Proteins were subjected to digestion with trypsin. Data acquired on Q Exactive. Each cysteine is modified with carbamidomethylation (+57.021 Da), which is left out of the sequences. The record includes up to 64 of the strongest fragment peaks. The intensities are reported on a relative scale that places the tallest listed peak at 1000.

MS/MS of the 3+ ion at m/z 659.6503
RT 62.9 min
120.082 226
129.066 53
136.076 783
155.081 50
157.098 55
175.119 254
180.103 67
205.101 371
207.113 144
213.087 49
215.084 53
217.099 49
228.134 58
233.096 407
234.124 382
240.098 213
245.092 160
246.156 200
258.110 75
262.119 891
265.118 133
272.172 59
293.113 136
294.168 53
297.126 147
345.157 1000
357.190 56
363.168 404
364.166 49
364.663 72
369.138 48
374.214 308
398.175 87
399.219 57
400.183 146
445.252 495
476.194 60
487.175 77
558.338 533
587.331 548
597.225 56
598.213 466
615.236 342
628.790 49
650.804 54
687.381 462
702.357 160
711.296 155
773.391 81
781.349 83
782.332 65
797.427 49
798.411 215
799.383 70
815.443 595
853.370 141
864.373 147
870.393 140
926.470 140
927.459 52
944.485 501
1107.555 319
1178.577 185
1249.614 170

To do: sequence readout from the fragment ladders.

The neutral mass calculated from the precursor m/z 659.6503 and charge 3+ is 1975.929 Da.

y series | from C-terminus | start H2O + H+ (19.018):
y1 175.119: +156.101 = R
y2 246.156: +71.037 = A
y3 374.214: +128.058 = Q
y4 445.252: +71.038 = A
y5 558.338: +113.086 = L/I
y6 687.381: +129.043 = E
y7 815.443: +128.062 = Q
y8 944.485: +129.042 = E
y9 1107.555: +163.070 = Y
y10 1178.577: +71.022 = A
y11 1249.614: +71.037 = A
From the last y ion to the intact peptide (MH+): 727.32 = a stretch of undetermined residues

We read the b series from the N-terminus, starting from a proton (1.007):
b 615.236: +614.229 = a stretch of undetermined residues
b 870.393: +255.157 = maybe R + V; order not shown

Across the two ladders, b 615.236 to the complement of y 1249.614: 113.09 = L/I

Putting the steps together: (614.229 Da)LAAYEQELAQAR. This is not a full sequence. Leu and Ile weigh the same, so both are written L.

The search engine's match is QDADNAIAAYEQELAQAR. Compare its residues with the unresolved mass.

QDADNA weighs 614.230, for the gap of 614.229.
Peptide mass: 1975.924 Da (calculated).

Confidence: 0.99
Explained peaks:
- imm Y, 136.08
- y1, 175.12
- int(EQ-H2O), 240.10
- y2, 246.16
- int(EQ), 258.11
- int(YE-CO), 265.12
- int(YE), 293.11
- y3-NH3, 357.19
- y3, 374.21
- y7-H2O^2+, 399.22
- y4, 445.25
- y5, 558.34
- b6-H2O, 597.23
- b6-NH3, 598.21
- b6, 615.24
- y6, 687.38
- b7-NH3, 711.30
- b8-H2O, 781.35
- b8-NH3, 782.33
- y7-H2O, 797.43
- y7-NH3, 798.41
- y7, 815.44
- b9-NH3, 853.37
- b9, 870.39
- y8-H2O, 926.47
- y8-NH3, 927.46
- y8, 944.49
- y9, 1107.56
- y10, 1178.58
- y11, 1249.61